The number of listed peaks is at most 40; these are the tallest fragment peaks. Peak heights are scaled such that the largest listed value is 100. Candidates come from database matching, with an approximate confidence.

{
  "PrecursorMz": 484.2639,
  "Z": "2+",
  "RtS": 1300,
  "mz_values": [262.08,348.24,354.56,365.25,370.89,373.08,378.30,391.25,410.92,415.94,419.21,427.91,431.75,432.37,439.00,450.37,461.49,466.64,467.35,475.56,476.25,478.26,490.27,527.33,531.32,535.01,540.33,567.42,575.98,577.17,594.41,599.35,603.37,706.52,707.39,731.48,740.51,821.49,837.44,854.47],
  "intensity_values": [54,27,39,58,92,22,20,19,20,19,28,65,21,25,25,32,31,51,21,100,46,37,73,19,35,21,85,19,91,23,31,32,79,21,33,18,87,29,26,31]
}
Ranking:
1. LNHLVEDK (prob. 99%)
Calculated monoisotopic mass: 966.5134 Da
Explained intensity: 50%
Cleavages seen: 7 of 7
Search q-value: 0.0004
Fragment assignments:
262.08  y2
348.24  b3-NH3
365.25  b3
370.89  y6(2+)
391.25  y3
427.91  y7(2+)
475.56  precursor-H2O(2+)
478.26  b4
490.27  y4
603.37  y5
706.52  b6
740.51  y6
821.49  b7
837.44  y7-NH3
854.47  y7

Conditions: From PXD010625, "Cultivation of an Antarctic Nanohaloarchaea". Recorded for this sample: run type: fraction series; organism: Candidatus Nanohaloarchaeum antarcticus with Halorubrum lacusprofundi (enrichment co-culture); material: cells (whole cell protein extract); extract: SDS-PAGE gel slice, in-gel trypsin digest; fraction: gel slice 95-175 kDa. Digestion was done with trypsin. Source instrument: Orbitrap Fusion Lumos. MS2 resolution: low (0.5 m/z tolerance).